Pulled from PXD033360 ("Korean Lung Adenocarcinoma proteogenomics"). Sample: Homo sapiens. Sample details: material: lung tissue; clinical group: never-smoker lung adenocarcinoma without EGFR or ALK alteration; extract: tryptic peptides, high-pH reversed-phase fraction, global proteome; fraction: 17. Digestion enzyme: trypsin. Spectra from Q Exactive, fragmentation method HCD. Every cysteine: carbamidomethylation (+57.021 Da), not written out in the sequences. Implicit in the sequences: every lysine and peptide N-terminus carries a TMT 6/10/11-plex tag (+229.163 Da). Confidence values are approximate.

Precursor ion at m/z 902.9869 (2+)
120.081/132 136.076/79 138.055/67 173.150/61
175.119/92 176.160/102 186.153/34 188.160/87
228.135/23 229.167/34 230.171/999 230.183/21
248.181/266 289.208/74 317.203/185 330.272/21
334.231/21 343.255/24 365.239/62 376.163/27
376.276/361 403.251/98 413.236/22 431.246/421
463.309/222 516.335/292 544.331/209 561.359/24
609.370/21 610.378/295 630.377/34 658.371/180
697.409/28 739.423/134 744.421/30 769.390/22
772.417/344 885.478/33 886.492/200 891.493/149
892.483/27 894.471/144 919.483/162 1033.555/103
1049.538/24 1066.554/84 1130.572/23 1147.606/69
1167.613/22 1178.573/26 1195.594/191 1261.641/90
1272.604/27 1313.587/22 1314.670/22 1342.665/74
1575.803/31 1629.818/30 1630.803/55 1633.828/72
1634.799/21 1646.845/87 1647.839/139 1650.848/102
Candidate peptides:
1) SNINNFFEFSK (99%)
Molecular formula: C78[13C]8H127N17[15N]2O23 | Theoretical neutral mass: 1803.9561 Da | Error: +1.7 ppm | Order not fixed by the main ion series: none
Assignments: imm F = 120.081, internal NI = 228.135, whole tag = 230.171, a1 = 289.208, b1 = 317.203, internal NNF = 376.163, y1 = 376.276, a2 = 403.251, b2-H2O = 413.236, b2 = 431.246, y2 = 463.309, a3 = 516.335, b3 = 544.331, y3 = 610.378, a4 = 630.377, b4 = 658.371, y4 = 739.423, a5 = 744.421, b5 = 772.417, y5 = 886.492, a6 = 891.493, precursor-NH3 2+ = 894.471, b6 = 919.483, y6 = 1033.555, b7 = 1066.554, y7-NH3 = 1130.572, y7 = 1147.606, b8-NH3 = 1178.573, b8 = 1195.594, y8 = 1261.641, a9 = 1314.670, b9 = 1342.665